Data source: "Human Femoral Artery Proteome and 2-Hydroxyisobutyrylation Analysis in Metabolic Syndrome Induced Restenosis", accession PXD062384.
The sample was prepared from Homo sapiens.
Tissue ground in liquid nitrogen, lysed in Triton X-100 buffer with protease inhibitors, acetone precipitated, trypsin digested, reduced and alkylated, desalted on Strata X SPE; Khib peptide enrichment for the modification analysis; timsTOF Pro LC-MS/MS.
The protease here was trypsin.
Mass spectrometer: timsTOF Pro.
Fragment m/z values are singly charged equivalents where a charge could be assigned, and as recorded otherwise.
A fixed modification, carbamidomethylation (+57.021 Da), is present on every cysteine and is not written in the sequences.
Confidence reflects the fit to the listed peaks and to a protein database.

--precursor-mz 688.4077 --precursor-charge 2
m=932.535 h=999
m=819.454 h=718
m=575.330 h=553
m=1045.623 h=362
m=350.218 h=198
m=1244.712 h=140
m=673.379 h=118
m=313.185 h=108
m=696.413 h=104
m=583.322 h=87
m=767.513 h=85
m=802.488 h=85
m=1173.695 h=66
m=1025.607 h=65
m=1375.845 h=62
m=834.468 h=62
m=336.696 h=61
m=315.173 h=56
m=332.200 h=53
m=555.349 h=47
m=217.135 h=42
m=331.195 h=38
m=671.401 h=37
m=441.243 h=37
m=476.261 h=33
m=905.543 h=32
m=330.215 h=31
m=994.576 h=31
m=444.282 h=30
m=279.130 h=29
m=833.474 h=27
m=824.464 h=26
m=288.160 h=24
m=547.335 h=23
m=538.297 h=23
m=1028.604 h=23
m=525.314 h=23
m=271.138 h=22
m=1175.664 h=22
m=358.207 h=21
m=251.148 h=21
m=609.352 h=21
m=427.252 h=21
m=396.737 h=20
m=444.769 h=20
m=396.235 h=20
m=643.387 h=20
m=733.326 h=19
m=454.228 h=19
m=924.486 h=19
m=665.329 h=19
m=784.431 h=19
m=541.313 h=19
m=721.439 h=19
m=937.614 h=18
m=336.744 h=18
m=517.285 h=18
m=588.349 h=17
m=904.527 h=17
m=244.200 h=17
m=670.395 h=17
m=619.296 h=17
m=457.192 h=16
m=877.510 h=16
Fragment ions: y3 +PSK (331.195), y4 +L (444.282), b7 (833.474), b8 +V (932.535), b9 +L (1045.623), y3-H2O (313.185), y4-NH3 (427.252), y6-NH3 (673.379), b9-NH3 (1028.604)
Likeliest peptide: GIPVYRFVLPSK (confidence 0.85)
Modified residues: none; Elemental formula: C67H106N16O15; Calculated monoisotopic mass: 1374.8024 Da; Precursor mass error: -1.1 ppm; Protein match: Platelet glycoprotein 4 (CD36, P16671); Position in protein: 287-298; Measured neutral mass: 1374.801 Da